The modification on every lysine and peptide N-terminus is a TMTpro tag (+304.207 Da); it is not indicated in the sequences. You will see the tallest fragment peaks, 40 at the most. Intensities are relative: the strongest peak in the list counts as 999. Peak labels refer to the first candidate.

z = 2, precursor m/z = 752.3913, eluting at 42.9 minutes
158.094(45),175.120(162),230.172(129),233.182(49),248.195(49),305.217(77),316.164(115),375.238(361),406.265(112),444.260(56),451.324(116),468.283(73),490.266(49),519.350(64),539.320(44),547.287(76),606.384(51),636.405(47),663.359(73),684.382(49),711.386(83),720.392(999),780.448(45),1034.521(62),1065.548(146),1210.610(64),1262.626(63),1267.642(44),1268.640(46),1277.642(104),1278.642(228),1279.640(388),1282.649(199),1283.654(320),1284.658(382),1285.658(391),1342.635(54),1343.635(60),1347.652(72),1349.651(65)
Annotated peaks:
175.120	y(1) +R
375.238	y(3) +LS
490.266	y(4) +D
406.265	b(1) +T
519.350	b(2) +L
606.384	b(3) +S
780.448	b(5) +SS
158.094	y(1)-NH3
1034.521	y(10)-CH4SO
1065.548	b(8)-CH4SO
720.392	precursor-CH4SO^2+
305.217	intact tag
Peptide: TLSSSSM[Oxidation]DLSR
Probability correct: 0.99
Chemical formula: C54[13C]7H107N15[15N]2O24S; Theoretical neutral mass: 1502.7571 Da; Bond coverage: 7 of 10; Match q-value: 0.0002; Protein: Kinesin light chain (Klc2, Q91YS4); Location: 603-613; Taxon: Mus musculus; Precursor neutral mass: 1502.768 Da

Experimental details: Source species: Mus musculus. Experimental condition: run type: fraction series; material: cerebellum; fraction: 54. Protein cleavage by trypsin. How were the spectra acquired? On Orbitrap Exploris 480, using HCD.